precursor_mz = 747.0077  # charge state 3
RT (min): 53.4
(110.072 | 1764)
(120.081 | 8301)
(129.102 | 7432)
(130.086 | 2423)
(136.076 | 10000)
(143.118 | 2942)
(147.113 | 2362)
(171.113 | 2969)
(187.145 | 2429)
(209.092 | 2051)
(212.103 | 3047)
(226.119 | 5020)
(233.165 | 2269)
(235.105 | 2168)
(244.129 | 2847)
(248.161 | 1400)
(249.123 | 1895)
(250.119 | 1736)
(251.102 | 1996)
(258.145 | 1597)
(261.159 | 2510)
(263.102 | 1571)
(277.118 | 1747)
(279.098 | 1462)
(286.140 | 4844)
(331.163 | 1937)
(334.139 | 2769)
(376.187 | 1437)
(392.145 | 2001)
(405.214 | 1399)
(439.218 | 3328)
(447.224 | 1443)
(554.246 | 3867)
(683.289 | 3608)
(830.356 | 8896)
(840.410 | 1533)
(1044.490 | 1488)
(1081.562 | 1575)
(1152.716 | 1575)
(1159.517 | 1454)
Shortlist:
* VADFLEQNYDTIFEDYEK, 0.99
Formula: C102H143N21O36
Theoretical neutral mass: 2238.0005 Da
Mass error: +0.4 ppm
Cleavages seen: 9 of 17
Protein match: Calcium-binding protein 39-like (CAB39L, Q9H9S4)
Protein's organism: Homo sapiens
Residues whose order the peaks leave open: V1-A2, F4-Y9, T11-I12, Y16-E17
Marked peaks: 147.113 -> y1, 439.218 -> y3, 554.246 -> y4, 683.289 -> y5, 830.356 -> y6, 1044.490 -> y8, 1159.517 -> y9, 171.113 -> b2, 286.140 -> b3, 129.102 -> y1-H2O, 130.086 -> y1-NH3, 143.118 -> a2, 258.145 -> a3, 233.165 -> FL-CO internal, 249.123 -> FE-CO internal, 251.102 -> YD-CO internal, 261.159 -> FL internal, 263.102 -> DF internal, 277.118 -> FE internal, 279.098 -> YD internal, 334.139 -> ADF internal, 376.187 -> DFL internal, 392.145 -> FED internal, 447.224 -> ADFL internal, 120.081 -> imm(F), 136.076 -> imm(Y)

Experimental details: The specimen is from Homo sapiens. The experiment used HCD for fragmentation.